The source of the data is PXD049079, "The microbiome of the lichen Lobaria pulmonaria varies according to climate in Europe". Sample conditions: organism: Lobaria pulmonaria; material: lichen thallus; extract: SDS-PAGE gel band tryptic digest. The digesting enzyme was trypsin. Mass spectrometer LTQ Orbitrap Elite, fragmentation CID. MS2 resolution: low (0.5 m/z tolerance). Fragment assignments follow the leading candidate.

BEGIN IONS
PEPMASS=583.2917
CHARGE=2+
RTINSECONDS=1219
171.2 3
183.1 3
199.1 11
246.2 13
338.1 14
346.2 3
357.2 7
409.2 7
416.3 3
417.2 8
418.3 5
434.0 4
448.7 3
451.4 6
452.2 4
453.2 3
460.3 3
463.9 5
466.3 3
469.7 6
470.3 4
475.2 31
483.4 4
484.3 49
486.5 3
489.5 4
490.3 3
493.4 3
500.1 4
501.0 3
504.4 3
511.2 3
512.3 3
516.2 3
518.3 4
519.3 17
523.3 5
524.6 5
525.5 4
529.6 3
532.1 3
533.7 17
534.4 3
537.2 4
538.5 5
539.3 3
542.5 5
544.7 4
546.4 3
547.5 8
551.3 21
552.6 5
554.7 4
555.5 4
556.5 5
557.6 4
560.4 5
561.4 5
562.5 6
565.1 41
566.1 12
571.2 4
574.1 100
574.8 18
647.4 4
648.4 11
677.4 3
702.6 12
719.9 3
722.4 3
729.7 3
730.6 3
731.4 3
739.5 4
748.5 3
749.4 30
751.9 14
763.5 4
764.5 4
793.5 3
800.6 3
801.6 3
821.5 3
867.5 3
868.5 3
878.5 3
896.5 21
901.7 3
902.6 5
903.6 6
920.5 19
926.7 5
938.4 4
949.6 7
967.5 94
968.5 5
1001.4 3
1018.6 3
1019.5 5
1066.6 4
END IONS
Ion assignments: [(246.2, "y2 +VK"), (418.3, "y4 +GD"), (519.3, "y5 +T"), (648.4, "y6 +E"), (749.4, "y7 +T"), (896.5, "y8 +M[Oxidation]"), (967.5, "y9 +A"), (484.3, "y9^2"), (1066.6, "y10 +V"), (533.7, "y10^2"), (199.1, "b2 +VV"), (417.2, "b4 +AM[Oxidation]"), (518.3, "b5 +T"), (647.4, "b6 +E"), (920.5, "b9 +TGD"), (1019.5, "b10 +V"), (731.4, "y7-18"), (949.6, "y9-18"), (475.2, "y9-18^2"), (171.2, "a2"), (574.1, "prec-18^2"), (968.5, "y9 iso1")]
Ranked matches:
- VVAM[Oxidation]TETGDVK	0.99
PTMs: oxidation on M4
Chemical formula: C48H84N12O19S
Theoretical neutral mass: 1164.5696 Da
Cleavages seen: 9 of 10
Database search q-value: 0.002
Observed mass: 1164.569 Da
Residues whose order the peaks leave open: G8-D9